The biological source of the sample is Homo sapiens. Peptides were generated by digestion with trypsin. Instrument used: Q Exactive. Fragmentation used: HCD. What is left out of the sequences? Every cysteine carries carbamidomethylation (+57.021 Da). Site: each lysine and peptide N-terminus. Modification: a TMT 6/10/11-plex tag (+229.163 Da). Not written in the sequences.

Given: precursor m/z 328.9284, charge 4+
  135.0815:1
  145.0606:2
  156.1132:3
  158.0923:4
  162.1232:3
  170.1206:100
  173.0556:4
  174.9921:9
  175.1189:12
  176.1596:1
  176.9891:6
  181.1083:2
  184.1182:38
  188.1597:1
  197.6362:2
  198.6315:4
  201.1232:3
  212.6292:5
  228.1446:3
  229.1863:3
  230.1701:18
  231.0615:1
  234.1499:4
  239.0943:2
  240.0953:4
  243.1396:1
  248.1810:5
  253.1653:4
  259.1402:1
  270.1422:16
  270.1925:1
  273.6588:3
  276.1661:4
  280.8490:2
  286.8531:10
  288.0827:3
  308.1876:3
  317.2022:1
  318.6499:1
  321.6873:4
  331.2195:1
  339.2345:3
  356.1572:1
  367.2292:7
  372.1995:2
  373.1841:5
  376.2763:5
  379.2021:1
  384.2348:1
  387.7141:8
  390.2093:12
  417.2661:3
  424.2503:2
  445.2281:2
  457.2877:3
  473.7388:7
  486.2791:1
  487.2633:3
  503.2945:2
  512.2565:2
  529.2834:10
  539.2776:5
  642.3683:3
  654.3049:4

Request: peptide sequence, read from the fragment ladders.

A neutral mass of 1311.684 Da follows from the precursor at m/z 328.9284 with charge 4+.

y series from the C-terminal end, starting value H2O + H+ (19.018):
y1 175.1189: +156.1011 = R
y2 276.1661: +101.0472 = T
y3 390.2093: +114.0432 = N
Step from the last y ion to MH+: 922.48 = an unread stretch

Beginning at a proton (1.007), read the b ions from the N-terminus:
b1 367.2292: +366.2219 = H with the terminal +229.16
b2 424.2503: +57.0211 = G
b3 539.2776: +115.0273 = D
b4 654.3049: +115.0273 = D

Between the cleavages of b 654.3049 and y 390.2093, by the precursor mass: 269.18 = tentatively L/I + R, order unknown

What the steps support is HGDD<gap 269.18>NTR; they leave the rest open.

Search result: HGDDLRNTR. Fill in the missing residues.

LR accounts for the 269.18 gap (calc. 269.185).
Its calculated mass is 1311.685 Da, and the precursor gives 1311.684.

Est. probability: 99%
Fragment assignments: 145.0606 internal GD-CO; 158.0923 y1-NH3; 173.0556 internal GD; 175.1189 y1; 184.1182 b1 2+; 212.6292 b2 2+; 230.1701 tag ion; 231.0615 internal DD; 259.1402 y2-NH3; 270.1422 b3 2+; 270.1925 internal LR; 273.6588 y4 2+; 276.1661 y2; 288.0827 internal GDD; 318.6499 b4-H2O 2+; 321.6873 y5-NH3 2+; 339.2345 a1; 367.2292 b1; 372.1995 y3-H2O; 373.1841 y3-NH3; 379.2021 y6-NH3 2+; 384.2348 internal LRN; 387.7141 y6 2+; 390.2093 y3; 424.2503 b2; 445.2281 y7 2+; 473.7388 y8 2+; 529.2834 y4-NH3; 539.2776 b3; 642.3683 y5-NH3; 654.3049 b4